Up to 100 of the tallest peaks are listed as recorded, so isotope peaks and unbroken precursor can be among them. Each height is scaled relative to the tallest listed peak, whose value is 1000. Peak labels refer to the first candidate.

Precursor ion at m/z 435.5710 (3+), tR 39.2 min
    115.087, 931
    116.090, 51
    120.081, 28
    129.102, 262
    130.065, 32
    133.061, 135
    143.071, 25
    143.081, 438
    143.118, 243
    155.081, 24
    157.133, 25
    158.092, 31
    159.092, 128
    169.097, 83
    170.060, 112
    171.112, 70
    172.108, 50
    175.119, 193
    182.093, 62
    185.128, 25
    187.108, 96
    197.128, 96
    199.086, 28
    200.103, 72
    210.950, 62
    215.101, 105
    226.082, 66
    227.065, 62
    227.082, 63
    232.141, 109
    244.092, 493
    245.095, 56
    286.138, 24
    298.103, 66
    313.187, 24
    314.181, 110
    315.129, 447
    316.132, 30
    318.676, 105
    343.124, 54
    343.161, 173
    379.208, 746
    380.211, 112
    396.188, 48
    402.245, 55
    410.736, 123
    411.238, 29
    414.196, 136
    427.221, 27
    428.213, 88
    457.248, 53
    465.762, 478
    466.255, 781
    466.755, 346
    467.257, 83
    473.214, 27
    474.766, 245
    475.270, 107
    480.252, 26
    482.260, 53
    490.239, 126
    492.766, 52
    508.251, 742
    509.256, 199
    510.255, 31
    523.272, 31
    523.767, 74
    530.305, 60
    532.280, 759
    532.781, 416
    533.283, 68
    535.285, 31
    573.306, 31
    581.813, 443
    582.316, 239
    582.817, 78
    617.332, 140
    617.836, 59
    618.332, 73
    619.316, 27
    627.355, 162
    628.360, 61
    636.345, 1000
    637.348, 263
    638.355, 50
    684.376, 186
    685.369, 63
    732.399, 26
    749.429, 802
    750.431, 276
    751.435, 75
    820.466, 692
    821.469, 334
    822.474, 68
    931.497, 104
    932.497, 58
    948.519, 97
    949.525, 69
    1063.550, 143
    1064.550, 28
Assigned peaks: 175.119 (y1), 232.141 (y2), 379.208 (y3), 508.251 (y4), 636.345 (y5), 318.676 (y5++), 749.429 (y6), 820.466 (y7), 410.736 (y7++), 948.519 (y8), 474.766 (y8++), 1063.550 (y9), 532.280 (y9++), 581.813 (y10++), 617.332 (y11++), 143.081 (b2), 158.092 (y1-NH3), 490.239 (y4-H2O), 619.316 (y5-NH3), 732.399 (y6-NH3), 931.497 (y8-NH3), 465.762 (y8-H2O++), 466.255 (y8-NH3++), 523.272 (y9-H2O++), 523.767 (y9-NH3++), 573.306 (y10-NH3++), 115.087 (a2), 143.118 (internal AV-CO), 157.133 (internal AL-CO), 171.112 (internal AV), 172.108 (internal QA-CO), 185.128 (internal AL), 187.108 (internal VD-CO), 200.103 (internal QA), 215.101 (internal VD), 244.092 (internal DQ), 286.138 (internal AVD), 313.187 (internal QAL), 315.129 (internal DQA), 343.161 (internal VDQ), 414.196 (internal AVDQ), 428.213 (internal DQAL), 120.081 (Imm-F), 116.090 (a2 iso1), 245.095 (internal DQ iso1), 316.132 (internal DQA iso1), 380.211 (y3 iso1), 411.238 (y7++ iso1), 466.755 (y8-NH3++ iso1), 467.257 (y8-NH3++ iso2), 475.270 (y8++ iso1), 509.256 (y4 iso1), 510.255 (y4 iso2), 532.781 (y9++ iso1), 533.283 (y9++ iso2), 582.316 (y10++ iso1), 582.817 (y10++ iso2), 617.836 (y11++ iso1), 618.332 (y11++ iso2), 637.348 (y5 iso1), 638.355 (y5 iso2), 750.431 (y6 iso1), 751.435 (y6 iso2), 821.469 (y7 iso1), 822.474 (y7 iso2), 932.497 (y8-NH3 iso1), 949.525 (y8 iso1), 1064.550 (y9 iso1)
Assignment: AAVDQALKEFGR
Estimated probability: 99%
Chemical formula: C57H93N17O18 | Calculated mass: 1303.6884 Da | Mass error: +2.1 ppm | Explained intensity: 86% | Backbone bonds with an ion: 11 of 11 | Protein match: Peroxisomal 2,4-dienoyl-CoA reductase [(3E)-enoyl-CoA-producing] (DECR2, Q9NUI1) | Location: 95-106 | Residues whose order the peaks leave open: none
Further peaks fit a co-eluting peptide: WGPQNIR, 2+, precursor 435.73. Ions: 402.245 (y3), 530.305 (y4), 627.355 (y5), 684.376 (y6)

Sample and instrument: Organism(s): Homo sapiens. Fragmentation mode: HCD.